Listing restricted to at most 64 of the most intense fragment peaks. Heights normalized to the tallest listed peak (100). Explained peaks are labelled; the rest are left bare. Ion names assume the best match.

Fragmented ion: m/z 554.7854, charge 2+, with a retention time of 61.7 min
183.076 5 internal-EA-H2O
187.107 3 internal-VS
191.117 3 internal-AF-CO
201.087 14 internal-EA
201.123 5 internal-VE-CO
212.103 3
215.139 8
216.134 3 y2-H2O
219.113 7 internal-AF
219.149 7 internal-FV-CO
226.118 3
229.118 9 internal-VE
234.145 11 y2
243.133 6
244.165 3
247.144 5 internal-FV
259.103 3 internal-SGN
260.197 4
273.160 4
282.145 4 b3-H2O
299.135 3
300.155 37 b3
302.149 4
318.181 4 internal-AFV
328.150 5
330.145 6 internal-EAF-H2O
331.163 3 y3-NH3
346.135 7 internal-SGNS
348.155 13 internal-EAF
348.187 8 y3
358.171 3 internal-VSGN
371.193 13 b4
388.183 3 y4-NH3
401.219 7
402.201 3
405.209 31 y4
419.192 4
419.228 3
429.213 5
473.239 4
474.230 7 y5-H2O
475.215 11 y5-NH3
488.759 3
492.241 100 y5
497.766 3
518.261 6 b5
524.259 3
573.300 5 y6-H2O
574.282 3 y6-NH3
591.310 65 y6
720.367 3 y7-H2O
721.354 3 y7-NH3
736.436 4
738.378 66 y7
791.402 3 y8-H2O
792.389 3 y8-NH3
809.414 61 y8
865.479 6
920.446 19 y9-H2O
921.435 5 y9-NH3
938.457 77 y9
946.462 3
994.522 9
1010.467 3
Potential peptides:
1. AVEAFVSGNSK, probability 0.99
PTMs: none
Formula: C48H77N13O17
Mass error: +0.2 ppm
Matched intensity: 87%
Bonds covered: 8 of 10
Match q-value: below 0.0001

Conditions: The sample analysed here came from Chlorobaculum tepidum TLS. Sample details: material: whole cell lysate; time: 40 hours post incubation. enzyme=trypsin. Fragmentation technique: HCD.